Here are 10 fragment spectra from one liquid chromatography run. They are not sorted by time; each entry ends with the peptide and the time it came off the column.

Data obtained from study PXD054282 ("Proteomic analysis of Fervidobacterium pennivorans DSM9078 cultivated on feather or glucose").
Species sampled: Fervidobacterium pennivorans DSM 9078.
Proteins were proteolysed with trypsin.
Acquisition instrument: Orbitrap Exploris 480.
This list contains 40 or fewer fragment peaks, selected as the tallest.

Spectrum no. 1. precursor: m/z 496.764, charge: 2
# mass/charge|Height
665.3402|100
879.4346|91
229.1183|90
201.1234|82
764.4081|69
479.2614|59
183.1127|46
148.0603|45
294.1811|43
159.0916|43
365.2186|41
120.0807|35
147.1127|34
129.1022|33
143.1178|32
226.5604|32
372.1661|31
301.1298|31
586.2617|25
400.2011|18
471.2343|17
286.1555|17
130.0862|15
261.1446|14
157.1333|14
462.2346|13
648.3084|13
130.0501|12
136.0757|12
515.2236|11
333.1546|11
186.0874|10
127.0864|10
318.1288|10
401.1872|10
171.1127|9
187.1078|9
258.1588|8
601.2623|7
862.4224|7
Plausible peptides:
1) LDVWNAFK (99%)
What each peak is:
120.0807  imm. F
129.1022  y1-H2O
130.0862  y1-NH3
147.1127  y1
159.0916  imm. W
186.0874  internal NA
201.1234  a2
229.1183  b2
258.1588  internal VW-CO
286.1555  internal VW
294.1811  y2
301.1298  internal WN
333.1546  internal NAF
365.2186  y3
372.1661  internal WNA
400.2011  internal VWN
462.2346  y4-NH3
471.2343  internal VWNA
479.2614  y4
515.2236  internal DVWN
648.3084  y5-NH3
665.3402  y5
764.4081  y6
879.4346  y7
tR = 78.5 min

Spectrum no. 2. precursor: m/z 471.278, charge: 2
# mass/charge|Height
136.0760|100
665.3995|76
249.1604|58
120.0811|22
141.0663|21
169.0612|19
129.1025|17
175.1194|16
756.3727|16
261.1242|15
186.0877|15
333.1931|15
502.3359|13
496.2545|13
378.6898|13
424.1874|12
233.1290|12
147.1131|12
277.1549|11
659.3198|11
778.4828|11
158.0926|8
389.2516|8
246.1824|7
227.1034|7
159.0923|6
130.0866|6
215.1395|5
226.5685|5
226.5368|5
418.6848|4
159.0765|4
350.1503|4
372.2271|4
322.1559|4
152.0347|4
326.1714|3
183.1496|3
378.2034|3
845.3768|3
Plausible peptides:
1) YIYLTLR (99%)
What each peak is:
136.0760  imm. Y
158.0926  y1-NH3
175.1194  y1
215.1395  internal LT
249.1604  a2
277.1549  b2
372.2271  y3-NH3
378.2034  internal YLT
389.2516  y3
502.3359  y4
665.3995  y5
778.4828  y6
tR = 65.1 min

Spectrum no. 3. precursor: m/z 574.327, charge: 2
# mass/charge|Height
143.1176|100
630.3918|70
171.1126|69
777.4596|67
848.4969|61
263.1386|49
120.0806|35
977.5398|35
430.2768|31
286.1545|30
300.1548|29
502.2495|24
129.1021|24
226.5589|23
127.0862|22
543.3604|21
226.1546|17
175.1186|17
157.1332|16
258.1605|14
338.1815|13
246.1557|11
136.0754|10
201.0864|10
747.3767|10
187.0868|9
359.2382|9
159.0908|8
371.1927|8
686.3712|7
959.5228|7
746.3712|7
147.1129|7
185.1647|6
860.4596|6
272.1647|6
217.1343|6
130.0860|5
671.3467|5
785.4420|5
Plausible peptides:
1) GLEAFSIAIAR (99%)
What each peak is:
120.0806  imm. F
143.1176  a2
171.1126  b2
175.1186  y1
201.0864  internal EA
246.1557  y2
300.1548  b3
359.2382  y3
371.1927  b4
430.2768  y4
543.3604  y5
630.3918  y6
777.4596  y7
848.4969  y8
959.5228  y9-H2O
977.5398  y9
tR = 79.2 min

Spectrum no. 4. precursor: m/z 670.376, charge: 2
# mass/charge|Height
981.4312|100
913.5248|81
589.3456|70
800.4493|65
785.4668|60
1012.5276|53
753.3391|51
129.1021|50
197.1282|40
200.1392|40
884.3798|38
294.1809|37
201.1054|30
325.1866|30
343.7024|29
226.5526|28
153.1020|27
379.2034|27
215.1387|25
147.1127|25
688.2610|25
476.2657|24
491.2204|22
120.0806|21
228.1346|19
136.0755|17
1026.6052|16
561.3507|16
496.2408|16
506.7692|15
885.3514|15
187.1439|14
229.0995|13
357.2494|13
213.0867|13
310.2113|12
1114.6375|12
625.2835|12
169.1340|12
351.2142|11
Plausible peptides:
1) ITIPDPNISLEK (99%)
What each peak is:
129.1021  y1-H2O
147.1127  y1
187.1439  a2
197.1282  b2-H2O
215.1387  b2
310.2113  b3-H2O
325.1866  internal PNI
476.2657  y4
506.7692  y9++
800.4493  y7
1012.5276  y9
Apparently also in the isolation window: LGAHPIPVQIPMGAESDFK (3+, m/z 669.68): y2 294.1809, y4 496.2408, b6 589.3456, y5 625.2835, y7 753.3391, b8 785.4668, y8 884.3798, b9 913.5248, y9 981.4312, b10 1026.6052
tR = 70.8 min

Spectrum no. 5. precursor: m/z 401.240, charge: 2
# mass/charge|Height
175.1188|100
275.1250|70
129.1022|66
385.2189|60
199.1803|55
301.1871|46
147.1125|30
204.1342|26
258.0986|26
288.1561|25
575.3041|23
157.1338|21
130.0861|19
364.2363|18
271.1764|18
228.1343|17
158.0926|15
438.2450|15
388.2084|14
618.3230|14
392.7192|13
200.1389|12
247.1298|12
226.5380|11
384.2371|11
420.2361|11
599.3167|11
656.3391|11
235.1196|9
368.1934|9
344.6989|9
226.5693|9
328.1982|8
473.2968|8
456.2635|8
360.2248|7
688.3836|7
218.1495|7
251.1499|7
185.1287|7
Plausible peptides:
1) LIHHPGK (99%)
What each peak is:
129.1022  y1-H2O
130.0861  y1-NH3
147.1125  y1
199.1803  a2
204.1342  y2
251.1499  b4++
288.1561  y5++
301.1871  y3
344.6989  y6++
364.2363  b3
388.2084  internal IHH
420.2361  y4-H2O
438.2450  y4
575.3041  y5
688.3836  y6
tR = 12.9 min

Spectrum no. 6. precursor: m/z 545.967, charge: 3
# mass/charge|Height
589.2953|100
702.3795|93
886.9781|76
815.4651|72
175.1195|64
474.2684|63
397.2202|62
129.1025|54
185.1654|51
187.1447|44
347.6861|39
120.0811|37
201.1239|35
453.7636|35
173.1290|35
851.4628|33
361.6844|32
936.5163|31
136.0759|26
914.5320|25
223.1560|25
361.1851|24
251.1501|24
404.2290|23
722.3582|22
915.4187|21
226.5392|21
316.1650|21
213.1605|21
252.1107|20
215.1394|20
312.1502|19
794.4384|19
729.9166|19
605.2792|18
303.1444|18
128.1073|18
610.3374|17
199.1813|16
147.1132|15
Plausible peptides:
1) HNNKEVVLIDIADR (99%)
What each peak is:
175.1195  y1
185.1654  internal VL-CO
213.1605  internal VL
252.1107  b2
303.1444  b5-H2O++
312.1502  b5++
361.1851  y3
361.6844  b6++
474.2684  y4
589.2953  y5
605.2792  b5-H2O
702.3795  y6
722.3582  b6
815.4651  y7
914.5320  y8
tR = 46.2 min

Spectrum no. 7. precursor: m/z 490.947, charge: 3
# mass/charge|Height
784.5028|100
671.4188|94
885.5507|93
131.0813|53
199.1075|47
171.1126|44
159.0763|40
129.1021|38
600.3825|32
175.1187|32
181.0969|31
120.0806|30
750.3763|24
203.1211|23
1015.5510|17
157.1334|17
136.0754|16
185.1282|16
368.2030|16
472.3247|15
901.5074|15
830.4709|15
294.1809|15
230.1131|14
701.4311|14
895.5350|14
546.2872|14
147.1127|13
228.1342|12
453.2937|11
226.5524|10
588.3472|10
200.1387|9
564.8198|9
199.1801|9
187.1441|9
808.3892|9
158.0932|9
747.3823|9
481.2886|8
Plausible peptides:
1) SAALLNAEIGRLDK (99%)
What each peak is:
129.1021  y1-H2O
131.0813  a2
147.1127  y1
159.0763  b2
230.1131  b3
564.8198  y10++
588.3472  y5
701.4311  y6
830.4709  y7
901.5074  y8
1015.5510  y9
tR = 57.6 min

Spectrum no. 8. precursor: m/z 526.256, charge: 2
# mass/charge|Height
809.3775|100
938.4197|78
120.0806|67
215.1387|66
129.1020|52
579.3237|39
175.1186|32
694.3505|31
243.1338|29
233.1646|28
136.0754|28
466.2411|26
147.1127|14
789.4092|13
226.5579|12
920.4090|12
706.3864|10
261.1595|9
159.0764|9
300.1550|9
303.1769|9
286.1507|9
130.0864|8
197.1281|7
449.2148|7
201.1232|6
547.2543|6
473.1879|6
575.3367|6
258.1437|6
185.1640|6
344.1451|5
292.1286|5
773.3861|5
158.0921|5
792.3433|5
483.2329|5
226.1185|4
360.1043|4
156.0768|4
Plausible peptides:
1) IEDDIYQR (99%)
What each peak is:
136.0754  imm. Y
158.0921  y1-NH3
175.1186  y1
215.1387  a2
243.1338  b2
286.1507  y2-NH3
292.1286  internal YQ
303.1769  y2
344.1451  internal DDI
360.1043  internal EDD
449.2148  y3-NH3
466.2411  y3
473.1879  b4
579.3237  y4
694.3505  y5
792.3433  y6-NH3
809.3775  y6
920.4090  y7-H2O
938.4197  y7
tR = 32.3 min

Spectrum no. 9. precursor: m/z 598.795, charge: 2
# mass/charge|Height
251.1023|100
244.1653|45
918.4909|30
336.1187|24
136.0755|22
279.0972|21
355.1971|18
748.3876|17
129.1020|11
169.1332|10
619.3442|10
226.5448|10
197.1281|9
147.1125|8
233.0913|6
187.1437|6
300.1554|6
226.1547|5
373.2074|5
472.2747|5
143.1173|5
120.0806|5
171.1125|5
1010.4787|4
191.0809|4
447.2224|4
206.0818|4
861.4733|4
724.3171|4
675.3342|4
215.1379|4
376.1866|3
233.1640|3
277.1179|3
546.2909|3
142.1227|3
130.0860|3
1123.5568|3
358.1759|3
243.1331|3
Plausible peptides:
1) DYGLEFVEPK (99%)
What each peak is:
120.0806  imm. F
129.1020  y1-H2O
130.0860  y1-NH3
136.0755  imm. Y
143.1173  internal GL-CO
147.1125  y1
171.1125  internal GL
215.1379  internal LE-CO
226.1547  y2-H2O
243.1331  internal LE
244.1653  y2
251.1023  a2
277.1179  internal EF
279.0972  b2
300.1554  internal GLE
336.1187  b3
355.1971  y3-H2O
358.1759  internal EFV-H2O
373.2074  y3
376.1866  internal EFV
447.2224  internal GLEF
472.2747  y4
619.3442  y5
748.3876  y6
861.4733  y7
918.4909  y8
tR = 74.7 min

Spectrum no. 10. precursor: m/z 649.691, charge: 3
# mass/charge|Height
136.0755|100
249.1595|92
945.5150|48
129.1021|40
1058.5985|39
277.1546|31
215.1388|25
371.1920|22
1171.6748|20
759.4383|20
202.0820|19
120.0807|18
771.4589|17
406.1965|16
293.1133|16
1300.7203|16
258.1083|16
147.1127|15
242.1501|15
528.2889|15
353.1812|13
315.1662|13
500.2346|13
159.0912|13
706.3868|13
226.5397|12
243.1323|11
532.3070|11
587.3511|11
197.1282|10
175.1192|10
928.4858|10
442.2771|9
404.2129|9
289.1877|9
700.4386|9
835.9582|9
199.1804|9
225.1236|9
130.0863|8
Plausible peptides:
1) LYELQEIIWNLKDAAK (99%)
What each peak is:
129.1021  y1-H2O
130.0863  y1-NH3
136.0755  imm. Y
147.1127  y1
159.0912  imm. W
215.1388  internal EL-CO
225.1236  internal EL-H2O
242.1501  internal LQ
243.1323  internal EL
249.1595  a2
258.1083  internal QE
277.1546  b2
289.1877  y3
293.1133  internal YE
315.1662  internal KDA
353.1812  internal ELQ-H2O
371.1920  internal ELQ
404.2129  y4
406.1965  b3
500.2346  internal ELQE
532.3070  y5
706.3868  y12-NH3++
759.4383  y7
835.9582  y14++
928.4858  y8-NH3
945.5150  y8
1058.5985  y9
1171.6748  y10
1300.7203  y11
tR = 97.2 min